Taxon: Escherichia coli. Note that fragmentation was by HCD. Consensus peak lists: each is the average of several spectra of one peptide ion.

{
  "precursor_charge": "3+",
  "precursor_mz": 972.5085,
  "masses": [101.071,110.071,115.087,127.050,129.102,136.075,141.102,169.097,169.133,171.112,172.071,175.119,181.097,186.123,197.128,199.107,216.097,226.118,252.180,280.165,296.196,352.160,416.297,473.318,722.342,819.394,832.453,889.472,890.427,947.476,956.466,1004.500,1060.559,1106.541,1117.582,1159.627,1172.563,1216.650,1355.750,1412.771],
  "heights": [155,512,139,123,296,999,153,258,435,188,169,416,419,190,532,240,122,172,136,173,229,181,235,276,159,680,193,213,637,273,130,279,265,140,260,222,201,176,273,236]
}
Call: AAYSSGK[Carboxymethyl]PAIGVGAGNTPVVIDETADIKR
Confidence in the match: 90%
Could also be: nothing close
Modifications: carboxymethylation on K7
Molecular formula: C126H207N35O44
Intensity explained: 32%
Residues the ladder does not order: A1-I10, G11-T17, P18-V19, E23-D26, I27-K28
Peak identities:
y(1): 175.119
y(3): 416.297
y(7): 832.453
y(8): 947.476
y(9): 1060.559
y(10): 1159.627
y(12): 1355.750
b(10): 1004.500
a(2): 115.087
internal PVV: 296.196
imm Y: 136.075